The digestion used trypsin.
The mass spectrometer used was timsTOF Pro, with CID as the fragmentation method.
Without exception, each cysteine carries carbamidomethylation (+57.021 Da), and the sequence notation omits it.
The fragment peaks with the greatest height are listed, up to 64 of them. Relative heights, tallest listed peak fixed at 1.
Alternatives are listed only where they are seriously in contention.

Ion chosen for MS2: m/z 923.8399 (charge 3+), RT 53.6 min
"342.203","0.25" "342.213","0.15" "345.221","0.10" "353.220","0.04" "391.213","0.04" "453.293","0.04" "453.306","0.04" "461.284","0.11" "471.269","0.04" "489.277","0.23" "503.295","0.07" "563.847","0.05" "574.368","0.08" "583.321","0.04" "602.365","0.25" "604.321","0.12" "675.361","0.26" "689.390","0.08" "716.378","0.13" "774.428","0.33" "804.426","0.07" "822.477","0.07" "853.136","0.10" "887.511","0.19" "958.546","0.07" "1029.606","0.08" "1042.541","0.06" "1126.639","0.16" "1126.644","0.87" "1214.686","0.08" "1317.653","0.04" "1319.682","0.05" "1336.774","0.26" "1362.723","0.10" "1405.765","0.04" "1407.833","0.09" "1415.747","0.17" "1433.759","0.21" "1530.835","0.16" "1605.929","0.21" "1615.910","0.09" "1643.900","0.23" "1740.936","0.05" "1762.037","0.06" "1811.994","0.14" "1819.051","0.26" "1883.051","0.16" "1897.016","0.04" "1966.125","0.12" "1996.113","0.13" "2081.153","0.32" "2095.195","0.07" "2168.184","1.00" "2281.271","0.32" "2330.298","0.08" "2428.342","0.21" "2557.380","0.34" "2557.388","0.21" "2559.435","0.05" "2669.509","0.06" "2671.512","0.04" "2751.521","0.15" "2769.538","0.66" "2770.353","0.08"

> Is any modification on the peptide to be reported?
Negative.

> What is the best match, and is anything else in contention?
- VLEFISDFGRPTAPLPAAIVACVPTK (0.99)

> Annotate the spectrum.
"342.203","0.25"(b3) "342.213","0.15"(?) "345.221","0.10"(y3) "353.220","0.04"(internal-LPAA) "391.213","0.04"(?) "453.293","0.04"(?) "453.306","0.04"(?) "461.284","0.11"(a4) "471.269","0.04"(b4-H2O) "489.277","0.23"(b4) "503.295","0.07"(internal-LEFI) "563.847","0.05"(?) "574.368","0.08"(a5) "583.321","0.04"(?) "602.365","0.25"(b5) "604.321","0.12"(y5) "675.361","0.26"(y6) "689.390","0.08"(b6) "716.378","0.13"(?) "774.428","0.33"(y7) "804.426","0.07"(b7) "822.477","0.07"(?) "853.136","0.10"(y24+++) "887.511","0.19"(y8) "958.546","0.07"(y9) "1029.606","0.08"(?) "1042.541","0.06"(?) "1126.639","0.16"(y11) "1126.644","0.87"(?) "1214.686","0.08"(y23++) "1317.653","0.04"(?) "1319.682","0.05"(?) "1336.774","0.26"(y13) "1362.723","0.10"(b12) "1405.765","0.04"(a13) "1407.833","0.09"(y14) "1415.747","0.17"(b13-H2O) "1433.759","0.21"(b13) "1530.835","0.16"(b14) "1605.929","0.21"(y16) "1615.910","0.09"(a15) "1643.900","0.23"(b15) "1740.936","0.05"(b16) "1762.037","0.06"(y17) "1811.994","0.14"(b17) "1819.051","0.26"(y18) "1883.051","0.16"(b18) "1897.016","0.04"(?) "1966.125","0.12"(y19) "1996.113","0.13"(b19) "2081.153","0.32"(y20) "2095.195","0.07"(b20) "2168.184","1.00"(y21) "2281.271","0.32"(y22) "2330.298","0.08"(?) "2428.342","0.21"(y23) "2557.380","0.34"(y24) "2557.388","0.21"(?) "2559.435","0.05"(?) "2669.509","0.06"(?) "2671.512","0.04"(?) "2751.521","0.15"(?) "2769.538","0.66"(p) "2770.353","0.08"(?)